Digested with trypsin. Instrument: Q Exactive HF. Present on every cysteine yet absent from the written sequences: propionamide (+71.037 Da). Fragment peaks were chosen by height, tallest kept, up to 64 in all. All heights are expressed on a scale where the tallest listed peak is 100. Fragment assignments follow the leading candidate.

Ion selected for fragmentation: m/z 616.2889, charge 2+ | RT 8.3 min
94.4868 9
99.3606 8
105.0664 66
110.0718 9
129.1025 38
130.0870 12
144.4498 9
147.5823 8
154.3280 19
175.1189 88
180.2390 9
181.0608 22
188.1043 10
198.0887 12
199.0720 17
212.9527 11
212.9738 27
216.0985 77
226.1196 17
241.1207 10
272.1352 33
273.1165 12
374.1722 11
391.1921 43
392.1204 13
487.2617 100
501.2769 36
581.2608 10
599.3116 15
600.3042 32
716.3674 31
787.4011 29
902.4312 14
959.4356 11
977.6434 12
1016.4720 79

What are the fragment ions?
mz,ion
175.1189,y1+ +R
487.2617,y4+ +PQS
716.3674,y6+ +TQ
787.4011,y7+ +A
902.4312,y8+ +D
1016.4720,y10+ +GG
216.0985,b2+ +SQ
273.1165,b3+ +G
198.0887,b2-H2O+
199.0720,b2-NH3+
188.1043,a2+
226.1196,internal QP

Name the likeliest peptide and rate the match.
{"SQGGDATQPQSR": "very high, 99%"}

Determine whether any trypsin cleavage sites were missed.
Zero missed sites.

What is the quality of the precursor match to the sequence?
From the calculated m/z, 616.2867, an error of +3.5 ppm follows.

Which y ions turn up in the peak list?
y1, y4, y6, y7, y8 and y10.